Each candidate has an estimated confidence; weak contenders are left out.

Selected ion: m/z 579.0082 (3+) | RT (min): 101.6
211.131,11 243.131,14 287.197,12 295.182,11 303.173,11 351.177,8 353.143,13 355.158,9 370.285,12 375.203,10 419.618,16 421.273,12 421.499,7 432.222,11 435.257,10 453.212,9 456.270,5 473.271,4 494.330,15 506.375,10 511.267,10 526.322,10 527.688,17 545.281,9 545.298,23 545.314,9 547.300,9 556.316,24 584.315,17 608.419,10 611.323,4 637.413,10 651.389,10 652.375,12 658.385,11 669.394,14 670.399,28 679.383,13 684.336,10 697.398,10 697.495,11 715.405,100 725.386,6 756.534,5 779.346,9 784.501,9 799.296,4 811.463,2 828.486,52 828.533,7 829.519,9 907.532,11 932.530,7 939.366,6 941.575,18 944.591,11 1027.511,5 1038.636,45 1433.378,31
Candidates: {"LMEPLLPLLGLIEGAR": 0.99}
Mods: none
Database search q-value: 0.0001
Marked peaks: 243.131 -> int. IE; 303.173 -> y3; 432.222 -> y4; 453.212 -> b4-18; 494.330 -> int. PLLGL; 545.298 -> y5; 556.316 -> a5; 584.315 -> b5; 658.385 -> y6; 669.394 -> a6; 679.383 -> b6-18; 697.398 -> b6; 715.405 -> y7; 811.463 -> y15^2+; 828.486 -> y8; 907.532 -> b8; 941.575 -> y9; 1038.636 -> y10

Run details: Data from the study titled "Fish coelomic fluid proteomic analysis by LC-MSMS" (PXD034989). The protease used was trypsin. Recorded on timsTOF Pro.